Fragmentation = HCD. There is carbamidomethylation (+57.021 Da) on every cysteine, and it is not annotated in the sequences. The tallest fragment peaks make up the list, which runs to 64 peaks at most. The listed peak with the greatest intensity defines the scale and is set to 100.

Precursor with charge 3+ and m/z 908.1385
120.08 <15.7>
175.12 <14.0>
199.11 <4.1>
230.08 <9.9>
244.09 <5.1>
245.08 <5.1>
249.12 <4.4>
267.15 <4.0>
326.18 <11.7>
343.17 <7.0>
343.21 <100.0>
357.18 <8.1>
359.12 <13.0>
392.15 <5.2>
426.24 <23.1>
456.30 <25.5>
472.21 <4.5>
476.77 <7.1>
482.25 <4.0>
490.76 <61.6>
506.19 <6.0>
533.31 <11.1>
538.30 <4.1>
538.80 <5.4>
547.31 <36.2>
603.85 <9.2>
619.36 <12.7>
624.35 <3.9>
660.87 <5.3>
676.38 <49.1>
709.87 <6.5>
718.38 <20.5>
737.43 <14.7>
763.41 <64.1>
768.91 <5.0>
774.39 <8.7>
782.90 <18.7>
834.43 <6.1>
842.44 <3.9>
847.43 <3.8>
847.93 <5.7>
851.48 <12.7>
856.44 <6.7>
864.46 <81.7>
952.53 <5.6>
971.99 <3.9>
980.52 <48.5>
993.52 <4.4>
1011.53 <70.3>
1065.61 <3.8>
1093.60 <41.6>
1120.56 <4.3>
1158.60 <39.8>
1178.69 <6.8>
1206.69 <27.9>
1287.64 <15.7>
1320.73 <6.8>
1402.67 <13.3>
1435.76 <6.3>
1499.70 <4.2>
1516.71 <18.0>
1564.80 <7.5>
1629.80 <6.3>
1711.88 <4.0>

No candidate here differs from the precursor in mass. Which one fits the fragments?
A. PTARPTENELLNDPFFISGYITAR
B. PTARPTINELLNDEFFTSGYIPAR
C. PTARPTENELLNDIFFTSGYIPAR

(B)
Counting the matched b and y ions gives 4 for A, 32 for B and 16 for C.

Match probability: 0.99
What each peak is:
343.21	y3
864.46	y8
1011.53	y9
763.41	y7
490.76	b9²⁺
676.38	y6
980.52	b9
1093.60	b10
1158.60	y10
547.31	b10²⁺
1206.69	b11
456.30	y4
426.24	b4
718.38	b13²⁺
782.90	b14²⁺
1516.71	y13
1287.64	y11
120.08	immonium F
737.43	b7
175.12	y1
1402.67	y12
359.12	int. NDE
851.48	b8
619.36	y5
326.18	y3-NH3
230.08	int. ND
603.85	b11²⁺
774.39	b14-NH3²⁺
357.18	int. INE
1564.80	b14
343.17	int. LND
1178.69	a11
1320.73	b12
856.44	b15²⁺
709.87	b13-NH3²⁺
1435.76	b13
1629.80	y14
506.19	int. NDEF
847.93	b15-NH3²⁺
952.53	a9
538.80	b10-NH3²⁺
660.87	b12²⁺
392.15	int. DEF
245.08	int. DE
244.09	int. NE
472.21	int. LNDE
249.12	int. FT
993.52	y9-H2O
1499.70	y13-NH3
538.30	b10-H2O²⁺
199.11	b2
482.25	b9-NH3²⁺
1711.88	b15
624.35	b6
971.99	b17-NH3²⁺
847.43	y8-NH3
1065.61	a10